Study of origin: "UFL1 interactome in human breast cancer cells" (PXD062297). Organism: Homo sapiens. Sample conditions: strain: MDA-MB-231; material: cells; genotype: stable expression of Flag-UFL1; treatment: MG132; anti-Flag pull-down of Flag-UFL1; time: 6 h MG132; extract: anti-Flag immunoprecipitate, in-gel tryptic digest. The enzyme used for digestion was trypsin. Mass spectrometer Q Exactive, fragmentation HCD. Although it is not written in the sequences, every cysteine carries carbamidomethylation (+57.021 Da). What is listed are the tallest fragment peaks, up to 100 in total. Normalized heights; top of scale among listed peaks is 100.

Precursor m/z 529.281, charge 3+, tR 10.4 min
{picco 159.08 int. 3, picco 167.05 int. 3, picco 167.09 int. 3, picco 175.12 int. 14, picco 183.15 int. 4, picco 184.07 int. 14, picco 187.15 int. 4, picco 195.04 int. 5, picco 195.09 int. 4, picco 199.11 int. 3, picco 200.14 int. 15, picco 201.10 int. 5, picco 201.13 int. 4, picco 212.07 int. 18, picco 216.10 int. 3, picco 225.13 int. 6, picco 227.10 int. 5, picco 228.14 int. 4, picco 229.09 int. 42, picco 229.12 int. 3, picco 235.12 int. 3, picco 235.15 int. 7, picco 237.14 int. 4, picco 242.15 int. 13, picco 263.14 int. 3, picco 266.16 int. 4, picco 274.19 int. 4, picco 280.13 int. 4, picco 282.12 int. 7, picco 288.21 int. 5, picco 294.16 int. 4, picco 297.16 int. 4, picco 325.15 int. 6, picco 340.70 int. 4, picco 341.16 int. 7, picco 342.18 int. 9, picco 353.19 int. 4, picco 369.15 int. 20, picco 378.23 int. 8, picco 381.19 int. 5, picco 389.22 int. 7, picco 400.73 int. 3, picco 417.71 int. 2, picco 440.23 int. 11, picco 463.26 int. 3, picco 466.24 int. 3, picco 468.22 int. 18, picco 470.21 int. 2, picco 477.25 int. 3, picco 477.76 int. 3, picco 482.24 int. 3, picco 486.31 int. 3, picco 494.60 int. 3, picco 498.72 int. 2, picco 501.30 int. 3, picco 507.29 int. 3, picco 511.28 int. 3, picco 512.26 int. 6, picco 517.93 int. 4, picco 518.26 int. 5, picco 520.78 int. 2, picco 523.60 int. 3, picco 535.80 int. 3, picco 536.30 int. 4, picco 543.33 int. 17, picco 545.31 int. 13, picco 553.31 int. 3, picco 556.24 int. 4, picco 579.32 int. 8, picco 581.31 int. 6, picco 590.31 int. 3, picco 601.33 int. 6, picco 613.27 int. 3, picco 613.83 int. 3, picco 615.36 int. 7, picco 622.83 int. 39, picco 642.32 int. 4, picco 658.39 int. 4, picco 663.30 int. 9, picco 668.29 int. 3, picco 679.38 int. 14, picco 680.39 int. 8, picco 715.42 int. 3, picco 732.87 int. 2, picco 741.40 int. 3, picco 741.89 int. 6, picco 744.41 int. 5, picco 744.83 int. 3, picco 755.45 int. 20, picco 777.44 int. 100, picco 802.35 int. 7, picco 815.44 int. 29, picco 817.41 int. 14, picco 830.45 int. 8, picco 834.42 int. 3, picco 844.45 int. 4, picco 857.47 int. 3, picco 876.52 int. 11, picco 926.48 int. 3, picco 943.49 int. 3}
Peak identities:
175.12 → y1+
486.31 → y4+
543.33 → y5+
680.39 → y6+
340.70 → y6++
777.44 → y7+
389.22 → y7++
876.52 → y8+
507.29 → y9++
535.80 → y10++
579.32 → y11++
622.83 → y12++
679.38 → y13++
229.09 → b2+
342.18 → b3+
235.15 → y4-NH3++
613.83 → y12-H2O++
212.07 → b2-NH3+
325.15 → b3-NH3+
556.24 → b6-NH3+
201.10 → a2+
523.60 → precursor-NH3+++
167.09 → int(GH-CO)
195.09 → int(GH)
200.14 → int(NI-CO)
201.13 → int(IS)
228.14 → int(NI)
235.12 → int(PH)
237.14 → int(HV)
282.12 → int(SGH)
294.16 → int(GHV)
369.15 → int(SSGH)
381.19 → int(SGHV)
536.30 → y10++ M+1
Best hit: NNISSGHVPHGPLTR
Est. probability: 0.99
Modifications: none | Bonds covered: 11 of 14 | Source protein: Double-stranded RNA-binding protein Staufen homolog 1 (STAU1, O95793) | Residues whose order the peaks leave open: P12-T14